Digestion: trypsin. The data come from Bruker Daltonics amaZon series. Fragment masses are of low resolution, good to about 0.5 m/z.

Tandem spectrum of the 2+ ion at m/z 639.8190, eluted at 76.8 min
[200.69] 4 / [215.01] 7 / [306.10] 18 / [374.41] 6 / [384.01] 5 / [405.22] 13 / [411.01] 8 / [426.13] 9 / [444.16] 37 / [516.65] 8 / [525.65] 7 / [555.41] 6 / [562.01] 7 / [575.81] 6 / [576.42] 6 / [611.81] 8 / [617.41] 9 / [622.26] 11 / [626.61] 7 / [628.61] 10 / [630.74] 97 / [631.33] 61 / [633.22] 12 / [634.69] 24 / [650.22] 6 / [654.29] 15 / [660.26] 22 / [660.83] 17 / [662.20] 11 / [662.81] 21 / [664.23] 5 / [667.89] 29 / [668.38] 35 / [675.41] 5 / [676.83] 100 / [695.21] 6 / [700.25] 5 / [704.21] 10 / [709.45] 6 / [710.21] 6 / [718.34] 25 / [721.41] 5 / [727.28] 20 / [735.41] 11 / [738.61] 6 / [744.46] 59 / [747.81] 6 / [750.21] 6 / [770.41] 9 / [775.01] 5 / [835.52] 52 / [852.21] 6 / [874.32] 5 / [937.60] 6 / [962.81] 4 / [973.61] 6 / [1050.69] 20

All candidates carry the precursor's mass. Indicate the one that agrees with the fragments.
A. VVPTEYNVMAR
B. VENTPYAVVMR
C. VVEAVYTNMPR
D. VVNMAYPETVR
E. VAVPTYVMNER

B, namely VENTPYAVVMR. Matched b and y ions: 0 for A, 12 for B, 0 for C, 3 for D and 1 for E.

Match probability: 99%
Fragment matches:
y2 306.10
y3 405.22
y7 835.52
y9 1050.69
y9^2 525.65
b4 444.16
b6 704.21
b8 874.32
b9 973.61
y6-NH3 721.41
b4-H2O 426.13
prec-H2O^2 630.74